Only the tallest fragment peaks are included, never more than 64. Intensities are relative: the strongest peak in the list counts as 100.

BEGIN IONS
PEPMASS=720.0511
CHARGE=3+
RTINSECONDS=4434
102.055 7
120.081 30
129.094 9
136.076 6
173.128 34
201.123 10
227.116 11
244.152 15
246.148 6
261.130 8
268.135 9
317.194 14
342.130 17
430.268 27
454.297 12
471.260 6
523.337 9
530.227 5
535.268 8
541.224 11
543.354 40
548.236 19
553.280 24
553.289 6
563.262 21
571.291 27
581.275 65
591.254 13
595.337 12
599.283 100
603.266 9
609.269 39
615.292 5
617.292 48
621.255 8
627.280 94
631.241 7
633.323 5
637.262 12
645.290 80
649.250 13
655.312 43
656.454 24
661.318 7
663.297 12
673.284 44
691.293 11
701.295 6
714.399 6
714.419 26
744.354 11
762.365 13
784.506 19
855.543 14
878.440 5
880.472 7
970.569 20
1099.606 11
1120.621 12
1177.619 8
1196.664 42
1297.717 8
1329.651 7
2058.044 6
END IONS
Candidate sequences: {"SLPSTFDLTPEDAQLLLAAR": 0.99}
Chemical formula: C96H156N24O32; Monoisotopic mass: 2157.1317 Da; Share of listed intensity explained: 26%; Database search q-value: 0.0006; Order taken from the database: S1-L2, P3-F6, D7-L8, A18-R20
Peak annotations:
mz,ion
102.055,Imm-E
120.081,Imm-F
173.128,a2
201.123,b2
317.194,y3
342.130,internal-PED
541.224,internal-PEDAQ
543.354,y5
548.236,internal-PSTFD
633.323,b6
656.454,y6
661.318,internal-PSTFDL
784.506,y7
855.543,y8
970.569,y9
1099.606,y10
1196.664,y11
1297.717,y12

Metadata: Enzymatic digestion was performed using trypsin.